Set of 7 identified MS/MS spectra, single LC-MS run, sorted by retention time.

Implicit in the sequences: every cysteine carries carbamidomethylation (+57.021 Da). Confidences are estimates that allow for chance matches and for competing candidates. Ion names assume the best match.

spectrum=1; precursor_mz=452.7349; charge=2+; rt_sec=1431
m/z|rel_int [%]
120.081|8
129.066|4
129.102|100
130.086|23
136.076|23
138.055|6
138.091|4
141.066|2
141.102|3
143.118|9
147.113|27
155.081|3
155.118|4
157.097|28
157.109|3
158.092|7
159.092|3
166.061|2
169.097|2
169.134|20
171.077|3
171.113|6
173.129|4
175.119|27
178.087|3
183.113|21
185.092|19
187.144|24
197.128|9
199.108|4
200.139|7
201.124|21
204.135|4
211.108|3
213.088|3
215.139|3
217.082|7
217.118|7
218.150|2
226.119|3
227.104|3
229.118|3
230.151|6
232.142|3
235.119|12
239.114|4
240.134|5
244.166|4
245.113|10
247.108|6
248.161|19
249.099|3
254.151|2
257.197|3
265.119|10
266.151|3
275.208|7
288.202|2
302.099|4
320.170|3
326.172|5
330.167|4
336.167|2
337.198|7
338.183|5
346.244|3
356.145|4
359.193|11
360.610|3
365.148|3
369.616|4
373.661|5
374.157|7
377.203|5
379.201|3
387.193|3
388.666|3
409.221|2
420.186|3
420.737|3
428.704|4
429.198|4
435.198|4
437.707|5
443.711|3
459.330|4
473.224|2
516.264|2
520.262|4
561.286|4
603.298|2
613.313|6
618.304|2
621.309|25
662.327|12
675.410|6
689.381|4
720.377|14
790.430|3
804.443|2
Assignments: y1 +K 147.113, y2 +T 248.161, y3 +E 377.203, y4 +E[Methyl] 520.262, y5 +T 621.309, y6 +V 720.377, y7²⁺ +P 409.221, b2 +SP 185.092, y1-H2O 129.102, y1-NH3 130.086, y2-H2O 230.151, y3-H2O 359.193, y5-H2O 603.298, b3-H2O 266.151, a2 157.097, internal TE[Methyl]E-H2O 356.145, internal TE[Methyl]E 374.157, internal VTE[Methyl]E 473.224
Suggested sequence: SPVTE[Methyl]ETK
Certainty: high
Modifications: methylation on E5
Calculated monoisotopic mass: 903.4549 Da
Precursor error: +0.4 ppm
Share of listed intensity explained: 39%
Cleavages seen: 7 of 7

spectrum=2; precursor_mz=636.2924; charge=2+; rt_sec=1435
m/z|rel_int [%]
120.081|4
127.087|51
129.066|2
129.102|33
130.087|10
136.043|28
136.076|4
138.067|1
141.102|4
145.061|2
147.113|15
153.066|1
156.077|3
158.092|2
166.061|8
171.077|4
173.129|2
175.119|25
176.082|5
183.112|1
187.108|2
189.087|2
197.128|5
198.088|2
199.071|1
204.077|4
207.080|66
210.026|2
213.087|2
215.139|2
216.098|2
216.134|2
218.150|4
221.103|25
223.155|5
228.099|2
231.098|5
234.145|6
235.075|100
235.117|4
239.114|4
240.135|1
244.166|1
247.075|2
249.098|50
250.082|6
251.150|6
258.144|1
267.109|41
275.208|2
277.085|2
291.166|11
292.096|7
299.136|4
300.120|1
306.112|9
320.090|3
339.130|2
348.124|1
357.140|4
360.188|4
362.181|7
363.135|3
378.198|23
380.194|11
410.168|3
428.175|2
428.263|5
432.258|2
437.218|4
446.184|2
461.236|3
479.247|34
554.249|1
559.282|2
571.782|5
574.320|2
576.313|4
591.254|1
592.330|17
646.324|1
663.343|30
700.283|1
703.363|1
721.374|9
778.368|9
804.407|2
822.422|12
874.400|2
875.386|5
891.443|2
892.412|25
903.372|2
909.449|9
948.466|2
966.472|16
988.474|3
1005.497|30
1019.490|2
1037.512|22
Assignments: y1 +K 147.113, y2 +S 234.145, y3 +G 291.166, y4 +S 378.198, y5 +T 479.247, y6 +I 592.330, y7 +E 721.374, y8 +T 822.422, y9 +S 909.449, y10 +G 966.472, y11 +A 1037.512, b2 +AM[Dioxidation] 235.075, b3 +A 306.112, b4 +G 363.135, y1-H2O 129.102, y1-NH3 130.087, y2-H2O 216.134, y4-H2O 360.188, y5-H2O 461.236, y6-H2O 574.320, y7-H2O 703.363, y8-H2O 804.407, y9-H2O 891.443, y10-H2O 948.466, a2 207.080, internal AG 129.066, internal GS 145.061, internal ST-H2O 171.077, internal ST 189.087, internal IT-H2O 197.128, internal AGS-H2O 198.088, internal TE-H2O 213.087, internal IT 215.139, internal AGS 216.098, internal TE 231.098, internal M[Dioxidation]AG 292.096
Suggested sequence: AM[Dioxidation]AGSTEITSGSK
Certainty: high
Modifications: dioxidation on M2
Calculated monoisotopic mass: 1270.5711 Da
Precursor error: -0.7 ppm
Share of listed intensity explained: 48%
Cleavages seen: 11 of 12

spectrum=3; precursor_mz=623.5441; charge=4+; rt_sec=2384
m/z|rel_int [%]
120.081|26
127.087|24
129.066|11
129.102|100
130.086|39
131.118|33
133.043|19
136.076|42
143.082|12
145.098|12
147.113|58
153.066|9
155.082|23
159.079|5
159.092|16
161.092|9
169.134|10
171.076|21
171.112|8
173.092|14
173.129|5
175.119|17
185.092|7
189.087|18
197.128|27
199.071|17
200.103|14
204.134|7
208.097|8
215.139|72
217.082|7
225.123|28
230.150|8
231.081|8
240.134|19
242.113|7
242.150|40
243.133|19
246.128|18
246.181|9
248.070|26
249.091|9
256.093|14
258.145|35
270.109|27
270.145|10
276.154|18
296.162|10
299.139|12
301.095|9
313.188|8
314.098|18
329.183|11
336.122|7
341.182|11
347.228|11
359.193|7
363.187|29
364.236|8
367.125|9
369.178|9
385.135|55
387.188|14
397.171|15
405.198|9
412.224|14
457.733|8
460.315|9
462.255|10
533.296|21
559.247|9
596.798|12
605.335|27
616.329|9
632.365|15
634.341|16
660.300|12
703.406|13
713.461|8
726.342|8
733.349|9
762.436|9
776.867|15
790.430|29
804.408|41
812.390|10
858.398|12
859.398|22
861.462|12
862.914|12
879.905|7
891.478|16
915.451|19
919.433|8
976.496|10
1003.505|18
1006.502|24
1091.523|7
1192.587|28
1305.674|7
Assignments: y1 +K 147.113, y2 +E 276.154, y3 +E 405.198, y4 +K 533.296, y5 +T 634.341, y6 +K 762.436, y7 +E 891.478, y8 +D 1006.502, y9 +W 1192.587, y9²⁺ 596.798, y10 +I 1305.674, y11²⁺ +C 733.349, y12²⁺ +S 776.867, y13²⁺ +A 812.390, y14²⁺ +T 862.914, b2 +LQ 242.150, b3 +S 329.183, y1-H2O 129.102, y1-NH3 130.086, y2-H2O 258.145, y3-H2O 387.188, y5-H2O 616.329, b2-NH3 225.123, b4-H2O 412.224, b5-H2O 559.247, b6-H2O 660.300, b9-H2O 919.433, internal STM[Oxidation] 336.122, internal EKT-H2O 341.182, internal EKT 359.193, immonium C(cam) 133.043, immonium W 159.092
Suggested sequence: LQSTM[Oxidation]TSTASCIWDEKTKEEK at M+2
Certainty: very high
Modifications: oxidation on M5
Calculated monoisotopic mass: 2488.1462 Da
Share of listed intensity explained: 37%
Cleavages seen: 16 of 20

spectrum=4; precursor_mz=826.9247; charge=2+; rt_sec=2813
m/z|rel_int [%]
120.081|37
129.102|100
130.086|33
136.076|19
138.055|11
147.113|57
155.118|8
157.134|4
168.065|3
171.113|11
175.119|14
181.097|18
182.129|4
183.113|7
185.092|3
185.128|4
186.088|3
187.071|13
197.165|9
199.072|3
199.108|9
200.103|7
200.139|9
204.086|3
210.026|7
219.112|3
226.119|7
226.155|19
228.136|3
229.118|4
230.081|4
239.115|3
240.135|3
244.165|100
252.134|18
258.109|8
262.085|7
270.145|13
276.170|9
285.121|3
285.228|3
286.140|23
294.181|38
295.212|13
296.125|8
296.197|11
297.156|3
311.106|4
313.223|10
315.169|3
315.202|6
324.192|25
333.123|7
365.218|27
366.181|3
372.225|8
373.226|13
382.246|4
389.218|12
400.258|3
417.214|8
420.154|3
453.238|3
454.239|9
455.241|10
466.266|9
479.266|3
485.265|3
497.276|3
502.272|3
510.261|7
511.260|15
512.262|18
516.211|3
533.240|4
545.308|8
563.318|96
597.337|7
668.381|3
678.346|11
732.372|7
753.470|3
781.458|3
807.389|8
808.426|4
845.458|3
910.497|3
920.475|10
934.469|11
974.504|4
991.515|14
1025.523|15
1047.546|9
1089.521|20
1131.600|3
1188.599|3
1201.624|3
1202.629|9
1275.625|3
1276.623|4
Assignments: y1 +K 147.113, y2 +F 294.181, y3 +A 365.218, y4 +T 466.266, y5 +P 563.318, y6 +D 678.346, y7 +E 807.389, y8 +I 920.475, y9 +A 991.515, b2 +KA 200.139, b3 +L 313.223, b4 +S 400.258, b7 +NM[Oxidation]A 732.372, b8 +I 845.458, b9 +E 974.504, b10 +D 1089.521, y1-H2O 129.102, y1-NH3 130.086, y2-H2O 276.170, y5-H2O 545.308, y12-CH4SO 1275.625, b2-H2O 182.129, b2-NH3 183.113, b3-H2O 295.212, b3-NH3 296.197, b4-H2O 382.246, b5-NH3 497.276, b6-CH4SO 597.337, b8-CH4SO 781.458, b9-CH4SO 910.497, b10-CH4SO 1025.523, a3 285.228, internal PTA-H2O 252.134, internal PTA 270.145, internal LSN-H2O 297.156, internal LSN 315.169, internal NM[Oxidation]A 333.123, internal PTAF 417.214, internal SNM[Oxidation]A 420.154, immonium F 120.081, y12-CH4SO+i 1276.623
Suggested sequence: KALSNM[Oxidation]AIEDPTAFK at M+1
Certainty: very high
Modifications: oxidation on M6
Calculated monoisotopic mass: 1650.8287 Da
Share of listed intensity explained: 54%
Cleavages seen: 12 of 14

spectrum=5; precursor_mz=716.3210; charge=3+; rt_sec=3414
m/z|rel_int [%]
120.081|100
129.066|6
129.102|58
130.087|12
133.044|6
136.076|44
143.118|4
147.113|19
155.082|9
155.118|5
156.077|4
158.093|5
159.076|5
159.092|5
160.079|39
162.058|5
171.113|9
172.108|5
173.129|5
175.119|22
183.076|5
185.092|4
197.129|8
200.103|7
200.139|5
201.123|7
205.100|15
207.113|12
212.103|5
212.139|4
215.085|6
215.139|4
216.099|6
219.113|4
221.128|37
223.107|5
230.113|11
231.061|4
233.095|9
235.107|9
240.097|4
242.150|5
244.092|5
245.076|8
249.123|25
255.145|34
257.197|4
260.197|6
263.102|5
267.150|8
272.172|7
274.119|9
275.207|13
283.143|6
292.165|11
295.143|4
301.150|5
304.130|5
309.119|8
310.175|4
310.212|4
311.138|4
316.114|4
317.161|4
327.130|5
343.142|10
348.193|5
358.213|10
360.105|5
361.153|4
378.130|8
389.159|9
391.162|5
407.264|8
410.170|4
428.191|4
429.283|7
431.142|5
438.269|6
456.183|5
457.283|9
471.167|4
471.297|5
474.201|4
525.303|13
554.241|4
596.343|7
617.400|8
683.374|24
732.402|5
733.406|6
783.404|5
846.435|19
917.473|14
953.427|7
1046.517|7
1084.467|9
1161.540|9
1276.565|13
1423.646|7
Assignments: y1 +K 147.113, y2 +K 275.207, y3 +Y 438.269, y4 +S 525.303, y5 +A 596.343, y6 +S 683.374, y7 +Y 846.435, y8 +A 917.473, y9 +E 1046.517, y10 +D 1161.540, y11 +D 1276.565, y12 +F 1423.646, b2 +MT 233.095, b3 +Q 361.153, y1-H2O 129.102, y1-NH3 130.087, y2-H2O 257.197, b2-H2O 215.085, b3-H2O 343.142, a2 205.100, internal AGS 216.099, internal TQA 301.150, internal DEA 316.114, internal DDE 360.105, internal FDD 378.130, internal FFD 410.170, internal DDEA 431.142, immonium F 120.081, immonium Y 136.076
Suggested sequence: MTQAGSFFDDEAYSASYKK at M+1
Certainty: very high
Modifications: none
Calculated monoisotopic mass: 2144.9361 Da
Share of listed intensity explained: 45%
Cleavages seen: 14 of 18

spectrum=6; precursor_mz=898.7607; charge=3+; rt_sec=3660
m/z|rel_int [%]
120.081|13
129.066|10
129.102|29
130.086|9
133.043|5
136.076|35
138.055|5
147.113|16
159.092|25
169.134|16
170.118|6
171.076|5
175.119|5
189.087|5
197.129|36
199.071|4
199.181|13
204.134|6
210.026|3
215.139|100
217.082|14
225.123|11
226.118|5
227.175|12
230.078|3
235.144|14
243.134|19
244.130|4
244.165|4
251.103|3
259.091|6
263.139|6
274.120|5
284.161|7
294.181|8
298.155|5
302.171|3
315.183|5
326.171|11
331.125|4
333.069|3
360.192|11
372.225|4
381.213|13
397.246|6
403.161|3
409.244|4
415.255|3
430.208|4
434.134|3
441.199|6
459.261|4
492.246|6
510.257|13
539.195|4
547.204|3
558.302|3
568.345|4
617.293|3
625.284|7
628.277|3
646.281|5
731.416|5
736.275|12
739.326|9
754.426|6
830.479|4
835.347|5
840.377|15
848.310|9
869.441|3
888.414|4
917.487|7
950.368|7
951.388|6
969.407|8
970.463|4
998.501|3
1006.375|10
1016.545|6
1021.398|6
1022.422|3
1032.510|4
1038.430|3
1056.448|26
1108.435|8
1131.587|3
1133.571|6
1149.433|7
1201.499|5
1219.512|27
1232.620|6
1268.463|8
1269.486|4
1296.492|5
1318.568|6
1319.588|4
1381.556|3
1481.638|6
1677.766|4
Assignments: y1 +K 147.113, y2 +F 294.181, y3 +S 381.213, y4 +E 510.257, y5 +D 625.284, y6 +N 739.326, y7 +T 840.377, y8 +E 969.407, y9 +S 1056.448, y10 +Y 1219.512, y11 +V 1318.568, y12 +Y 1481.638, y14 +PV 1677.766, b2 +EI 243.134, b7 888.414, y1-H2O 129.102, y1-NH3 130.086, y4-H2O 492.246, y9-H2O 1038.430, y10-H2O 1201.499, b2-H2O 225.123, b3-H2O 326.171, b4-H2O 441.199, b8-H2O 998.501, a2 215.139, internal PV-CO 169.134, internal TD-CO 189.087, internal PV 197.129, internal TD-H2O 199.071, internal TD 217.082, internal ND 230.078, internal VY-CO 235.144, internal KD 244.130, internal YS 251.103, internal VY 263.139, internal WK 315.183, internal TND 331.125, internal PVY 360.192, internal KDK 372.225, internal TDW 403.161, internal DWK 430.208, internal PVYV 459.261, internal WKDK 558.302, immonium F 120.081, immonium Y 136.076, immonium W 159.092
Suggested sequence: EITDWKDKPVYVYSETNDESFK at M+1
Certainty: very high
Modifications: none
Calculated monoisotopic mass: 2692.2544 Da
Share of listed intensity explained: 66%
Cleavages seen: 15 of 21

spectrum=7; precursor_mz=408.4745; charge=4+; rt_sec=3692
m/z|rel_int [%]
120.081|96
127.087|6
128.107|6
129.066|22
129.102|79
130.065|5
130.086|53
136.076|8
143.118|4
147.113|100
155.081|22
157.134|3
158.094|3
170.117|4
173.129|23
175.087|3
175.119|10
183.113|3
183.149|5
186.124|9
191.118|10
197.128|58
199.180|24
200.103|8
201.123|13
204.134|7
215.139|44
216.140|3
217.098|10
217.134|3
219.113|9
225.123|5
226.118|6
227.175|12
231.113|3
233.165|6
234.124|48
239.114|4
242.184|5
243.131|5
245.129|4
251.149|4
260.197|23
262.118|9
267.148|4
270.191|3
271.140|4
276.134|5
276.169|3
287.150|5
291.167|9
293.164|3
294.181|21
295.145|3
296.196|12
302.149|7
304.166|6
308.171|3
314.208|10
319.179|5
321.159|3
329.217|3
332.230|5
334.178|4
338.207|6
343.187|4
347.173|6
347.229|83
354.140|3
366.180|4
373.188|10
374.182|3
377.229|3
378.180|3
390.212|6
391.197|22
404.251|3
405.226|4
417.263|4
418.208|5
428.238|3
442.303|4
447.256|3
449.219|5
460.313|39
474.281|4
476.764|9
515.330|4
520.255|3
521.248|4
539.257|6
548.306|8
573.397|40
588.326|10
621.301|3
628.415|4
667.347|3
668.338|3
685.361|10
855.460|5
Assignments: y1 +K 147.113, y3 +GK 332.230, y4 +D 447.256, y5 +T 548.306, y6 +H 685.361, y6²⁺ 343.187, y8 +GI 855.460, y8²⁺ 428.238, y9²⁺ +P 476.764, b2 +GA 129.066, b3 +A 200.103, b4 +F 347.173, y1-H2O 129.102, y1-NH3 130.086, y6-H2O 667.347, y6-NH3 668.338, y6-H2O²⁺ 334.178, a4 319.179, internal GIH 308.171, internal HTD 354.140, internal AFF 366.180, internal PGIH 405.226, internal PGIHTD 621.301, immonium F 120.081
Suggested sequence: GAAFFALPGIHTDGKK at M+1
Certainty: very high
Modifications: none
Calculated monoisotopic mass: 1628.8675 Da
Share of listed intensity explained: 36%
Cleavages seen: 10 of 15

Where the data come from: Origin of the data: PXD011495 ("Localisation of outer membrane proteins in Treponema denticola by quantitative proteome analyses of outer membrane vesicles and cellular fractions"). The sample was obtained from Treponema denticola ATCC 35405. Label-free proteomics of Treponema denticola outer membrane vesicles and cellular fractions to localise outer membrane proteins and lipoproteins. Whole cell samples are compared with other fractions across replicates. SDS-PAGE for 6 min, in-gel trypsin digestion, Orbitrap (Q Exactive) LC-MS/MS, label-free quantification with MaxQuant. Sample details: strain: ATCC 35405. The enzyme used for digestion was trypsin. Spectrometer: Q Exactive.